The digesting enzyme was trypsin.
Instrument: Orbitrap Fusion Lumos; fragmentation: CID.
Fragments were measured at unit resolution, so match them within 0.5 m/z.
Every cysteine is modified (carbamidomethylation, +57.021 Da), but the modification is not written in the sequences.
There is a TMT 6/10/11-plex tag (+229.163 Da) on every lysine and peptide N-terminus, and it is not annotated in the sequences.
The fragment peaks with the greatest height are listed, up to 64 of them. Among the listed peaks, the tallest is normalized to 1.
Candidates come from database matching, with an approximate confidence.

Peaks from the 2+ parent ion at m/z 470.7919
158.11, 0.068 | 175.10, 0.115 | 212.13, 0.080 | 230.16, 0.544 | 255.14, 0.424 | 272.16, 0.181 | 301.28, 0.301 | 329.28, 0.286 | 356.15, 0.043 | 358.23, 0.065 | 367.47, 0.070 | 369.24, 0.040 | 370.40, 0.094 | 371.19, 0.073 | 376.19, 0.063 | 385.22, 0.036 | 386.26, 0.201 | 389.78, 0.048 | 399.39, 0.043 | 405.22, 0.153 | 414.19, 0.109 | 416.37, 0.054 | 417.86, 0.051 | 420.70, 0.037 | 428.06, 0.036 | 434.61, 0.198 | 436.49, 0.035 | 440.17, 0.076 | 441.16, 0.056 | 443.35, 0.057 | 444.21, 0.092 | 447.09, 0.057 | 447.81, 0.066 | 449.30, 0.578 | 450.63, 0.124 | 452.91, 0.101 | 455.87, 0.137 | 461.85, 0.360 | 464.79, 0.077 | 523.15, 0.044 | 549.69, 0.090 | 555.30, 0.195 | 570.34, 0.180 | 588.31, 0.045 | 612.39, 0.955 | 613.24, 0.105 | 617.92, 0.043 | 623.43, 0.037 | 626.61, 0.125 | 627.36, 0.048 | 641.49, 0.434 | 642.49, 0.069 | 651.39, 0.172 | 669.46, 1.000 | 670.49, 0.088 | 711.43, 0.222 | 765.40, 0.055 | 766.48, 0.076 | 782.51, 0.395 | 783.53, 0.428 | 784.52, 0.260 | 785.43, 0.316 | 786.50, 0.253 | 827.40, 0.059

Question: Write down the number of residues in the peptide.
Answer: Peptide length = 7 residues.

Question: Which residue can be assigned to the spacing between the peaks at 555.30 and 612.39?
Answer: A residue mass of 57.02, that of glycine (G), matches the observed gap of 57.09.

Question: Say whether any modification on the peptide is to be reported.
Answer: No, none to report.

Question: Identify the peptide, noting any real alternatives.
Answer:
1) VGPSVPR (95%)

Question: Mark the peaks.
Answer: 158.11 y1-NH3; 175.10 y1; 255.14 y2-NH3; 272.16 y2; 301.28 a1; 329.28 b1; 358.23 a2; 386.26 b2; 440.17 y4-H2O; 461.85 parent-H2O++; 555.30 y5; 570.34 b4; 612.39 y6; 613.24 y6 iso1; 651.39 b5-H2O; 669.46 b5; 670.49 b5 iso1; 766.48 b6